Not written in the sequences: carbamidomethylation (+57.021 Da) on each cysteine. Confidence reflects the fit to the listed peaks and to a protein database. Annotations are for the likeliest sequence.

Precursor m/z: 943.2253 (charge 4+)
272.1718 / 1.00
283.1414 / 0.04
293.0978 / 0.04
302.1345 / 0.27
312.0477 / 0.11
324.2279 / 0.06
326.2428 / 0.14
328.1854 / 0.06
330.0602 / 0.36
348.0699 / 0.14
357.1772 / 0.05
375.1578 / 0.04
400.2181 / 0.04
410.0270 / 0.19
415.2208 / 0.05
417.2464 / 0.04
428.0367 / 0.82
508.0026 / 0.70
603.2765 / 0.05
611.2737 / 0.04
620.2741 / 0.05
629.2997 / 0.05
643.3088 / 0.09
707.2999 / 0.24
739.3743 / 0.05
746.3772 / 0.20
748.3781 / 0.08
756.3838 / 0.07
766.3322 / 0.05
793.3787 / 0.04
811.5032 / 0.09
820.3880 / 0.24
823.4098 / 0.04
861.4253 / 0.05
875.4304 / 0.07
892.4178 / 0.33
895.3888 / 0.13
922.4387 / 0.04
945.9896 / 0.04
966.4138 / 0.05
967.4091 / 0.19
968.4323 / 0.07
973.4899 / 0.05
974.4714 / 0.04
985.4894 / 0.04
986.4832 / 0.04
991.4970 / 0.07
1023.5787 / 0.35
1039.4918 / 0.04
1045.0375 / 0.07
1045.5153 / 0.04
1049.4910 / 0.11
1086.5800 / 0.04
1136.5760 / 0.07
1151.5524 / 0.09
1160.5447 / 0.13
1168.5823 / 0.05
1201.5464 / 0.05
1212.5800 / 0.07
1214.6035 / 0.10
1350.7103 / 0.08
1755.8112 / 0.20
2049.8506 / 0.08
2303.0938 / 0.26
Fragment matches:
| m/z | ion |
|---|---|
| 302.1345 | b3 |
| 415.2208 | b4 |
| 620.2741 | y5 |
| 643.3088 | y6-CH4SO |
| 707.2999 | y6 |
| 820.3880 | y7 |
| 823.4098 | b7 |
| 1045.0375 | b19²⁺ |
| 1049.4910 | y9 |
| 1136.5760 | b10 |
| 1212.5800 | y10 |
| 1214.6035 | b22-NH3²⁺ |
| 1350.7103 | b12 |
Putative peptide: SDVLFNFNKATLKPEGQQALDQLYTQLSNM(ox)DPK
Chance of being right: 0.90
Mods: oxidation on M30 | Molecular formula: C166H261N43O55S | Calculated mass: 3768.8669 Da | Matched intensity: 17% | Cleavages seen: 11 of 32 | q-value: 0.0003 | Observed mass: 3768.872 Da

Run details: Phosphopeptide enrichment by HAMMOC; proteomics LC-MS/MS processed with MaxQuant. Enzyme used for proteolysis: trypsin.